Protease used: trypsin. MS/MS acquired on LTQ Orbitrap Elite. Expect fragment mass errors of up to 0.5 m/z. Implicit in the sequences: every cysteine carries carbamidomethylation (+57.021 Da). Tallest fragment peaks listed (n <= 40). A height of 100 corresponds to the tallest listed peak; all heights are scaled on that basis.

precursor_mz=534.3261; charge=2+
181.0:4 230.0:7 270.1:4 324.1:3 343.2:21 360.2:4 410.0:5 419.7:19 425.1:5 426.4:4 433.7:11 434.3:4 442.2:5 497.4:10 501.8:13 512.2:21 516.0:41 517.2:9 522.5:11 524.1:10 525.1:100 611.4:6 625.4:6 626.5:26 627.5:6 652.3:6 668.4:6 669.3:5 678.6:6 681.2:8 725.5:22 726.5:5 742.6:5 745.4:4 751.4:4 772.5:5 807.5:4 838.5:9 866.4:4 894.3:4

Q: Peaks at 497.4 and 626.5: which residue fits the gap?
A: Spacing 129.1 -> glutamate (E), residue mass 129.0.

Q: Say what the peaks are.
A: y1 at 181.0, y3 at 426.4, y4 at 497.4, y5 at 626.5, y6 at 725.5, y7 at 838.5, y7²⁺ at 419.7, b2 at 230.0, b3 at 343.2, b4 at 442.2, b4-NH3 at 425.1, b6-NH3 at 625.4, prec-H2O²⁺ at 525.1, y5 isotope at 627.5, y6 isotope at 726.5

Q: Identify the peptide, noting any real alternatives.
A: NDLVEALK[+4.0251]R[+6.0201]
Confidence in the match: near certain

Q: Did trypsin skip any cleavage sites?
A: Zero missed sites.

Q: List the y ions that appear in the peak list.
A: y1, y3, y4, y5, y6 and y7.

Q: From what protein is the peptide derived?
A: F-actin-capping protein subunit beta (CAPZB, P47756), residues 260 to 268.

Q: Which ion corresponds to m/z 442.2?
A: The peak at m/z 442.2 is b4: the first 4 residues (NDLV), charge 1+.